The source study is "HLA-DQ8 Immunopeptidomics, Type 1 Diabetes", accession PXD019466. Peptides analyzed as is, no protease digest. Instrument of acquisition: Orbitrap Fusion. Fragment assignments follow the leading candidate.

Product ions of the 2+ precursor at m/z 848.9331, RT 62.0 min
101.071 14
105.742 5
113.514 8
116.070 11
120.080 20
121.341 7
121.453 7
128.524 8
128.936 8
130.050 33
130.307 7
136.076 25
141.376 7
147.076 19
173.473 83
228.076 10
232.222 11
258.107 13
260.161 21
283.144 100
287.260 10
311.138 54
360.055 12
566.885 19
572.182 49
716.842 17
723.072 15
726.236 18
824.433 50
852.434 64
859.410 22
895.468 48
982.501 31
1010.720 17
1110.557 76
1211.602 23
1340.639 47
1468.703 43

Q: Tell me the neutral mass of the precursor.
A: From (m/z − 1.00728) × 2 we get 1695.852 Da.

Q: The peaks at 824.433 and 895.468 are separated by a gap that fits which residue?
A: For a gap of 71.035, the match is alanine (A), with residue mass 71.037.

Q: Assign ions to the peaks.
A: {"101.071": "Imm-Q", "116.070": "y1", "136.076": "Imm-Y", "824.433": "b6", "895.468": "b7", "982.501": "b8", "1110.557": "b10", "1211.602": "b11", "1340.639": "b12", "1468.703": "b13"}

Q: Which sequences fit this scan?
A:
#1 IYRYDLASGATEQLP, confident

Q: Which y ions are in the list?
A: y1.